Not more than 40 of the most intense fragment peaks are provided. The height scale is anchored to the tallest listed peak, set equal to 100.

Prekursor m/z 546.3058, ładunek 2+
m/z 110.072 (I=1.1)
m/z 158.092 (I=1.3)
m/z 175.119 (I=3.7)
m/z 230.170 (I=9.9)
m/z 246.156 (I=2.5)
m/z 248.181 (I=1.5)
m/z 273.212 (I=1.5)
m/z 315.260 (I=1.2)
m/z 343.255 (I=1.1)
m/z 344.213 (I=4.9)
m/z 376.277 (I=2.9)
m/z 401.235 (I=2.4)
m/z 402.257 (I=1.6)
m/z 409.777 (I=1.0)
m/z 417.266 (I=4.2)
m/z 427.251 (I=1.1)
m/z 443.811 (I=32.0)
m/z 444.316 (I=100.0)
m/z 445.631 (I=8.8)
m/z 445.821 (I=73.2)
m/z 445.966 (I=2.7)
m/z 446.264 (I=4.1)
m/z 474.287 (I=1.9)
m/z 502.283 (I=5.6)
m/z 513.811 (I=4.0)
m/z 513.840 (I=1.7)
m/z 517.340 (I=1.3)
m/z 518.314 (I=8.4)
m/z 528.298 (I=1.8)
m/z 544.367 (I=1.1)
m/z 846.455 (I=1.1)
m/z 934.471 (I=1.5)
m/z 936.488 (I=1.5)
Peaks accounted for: 230.170: whole tag | 175.119: y1 | 246.156: y2 | 402.257: b2 | 273.212: a1 | 158.092: y1-NH3 | 846.455: b6
Call: (tmt)-ATPFAEAR
Confidence: 0.90
Theoretical neutral mass: 1090.5974 Da; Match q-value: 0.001; Observed mass: 1090.597 Da

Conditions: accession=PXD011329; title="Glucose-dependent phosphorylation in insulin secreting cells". Organism(s): Rattus norvegicus. Recorded for this sample: strain: INS-1E; material: cell lysate; medium: Krebs-Ringer bicarbonate HEPES buffer; multiplexed conditions: high glucose 16.7 mM and low glucose 2.5 mM at 5, 30 and 60 min. Enzymatic digestion was performed using trypsin. The data come from LTQ Orbitrap Elite.